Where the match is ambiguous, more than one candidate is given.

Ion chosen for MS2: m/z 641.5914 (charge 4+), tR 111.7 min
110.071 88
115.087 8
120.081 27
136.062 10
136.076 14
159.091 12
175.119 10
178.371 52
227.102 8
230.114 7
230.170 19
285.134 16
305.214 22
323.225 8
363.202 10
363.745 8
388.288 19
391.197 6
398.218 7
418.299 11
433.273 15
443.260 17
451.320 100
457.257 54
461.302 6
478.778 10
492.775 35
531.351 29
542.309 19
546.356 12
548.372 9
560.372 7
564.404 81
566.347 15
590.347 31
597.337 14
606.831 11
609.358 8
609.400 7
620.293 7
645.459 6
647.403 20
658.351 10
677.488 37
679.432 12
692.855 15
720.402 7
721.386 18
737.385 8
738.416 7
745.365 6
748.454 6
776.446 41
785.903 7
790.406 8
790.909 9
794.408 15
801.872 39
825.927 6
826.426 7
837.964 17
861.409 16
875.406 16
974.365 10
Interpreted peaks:
- 110.071: immonium H
- 120.081: immonium F
- 285.134: internal FH
- 305.214: intact tag
- 398.218: internal FHI
- 433.273: b1
- 451.320: y1
- 457.257: b5(2+)
- 492.775: b6(2+)
- 542.309: b7(2+)
- 546.356: b2
- 564.404: y2
- 606.831: b8(2+)
- 647.403: b3
- 677.488: y3
- 692.855: b10(2+)
- 748.454: a4
- 776.446: b4
- 790.406: y11(2+)
- 790.909: y11(2+)+i
- 801.872: b12(2+)
- 825.927: y12(2+)
- 826.426: y12(2+)+i
- 875.406: b13(2+)
Interpretation: [+304.2071]-QLTEHAVEGDCDFHILK[+304.2071]
Confidence: high, 99%
Elemental formula: C101[13C]14H181N25[15N]4O34S; Calculated monoisotopic mass: 2562.3398 Da; Matched intensity: 58%; Bond coverage: 14 of 16; Protein's organism: Mus musculus; Neutral mass: 2562.336 Da; Residues the ladder does not order: G9-D10, C11-D12

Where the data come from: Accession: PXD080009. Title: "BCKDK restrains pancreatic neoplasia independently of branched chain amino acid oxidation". Source species: Mus musculus. Pancreas ground under liquid nitrogen, lysed with SDC, S-trap tryptic digestion, TMTpro 16-plex labelling, Fe-NTA phosphopeptide enrichment, nanoLC Orbitrap Fusion Lumos with FAIMS, DDA hrMS2. The enzyme used for digestion was trypsin. Instrument: Orbitrap Fusion Lumos; fragmentation: HCD.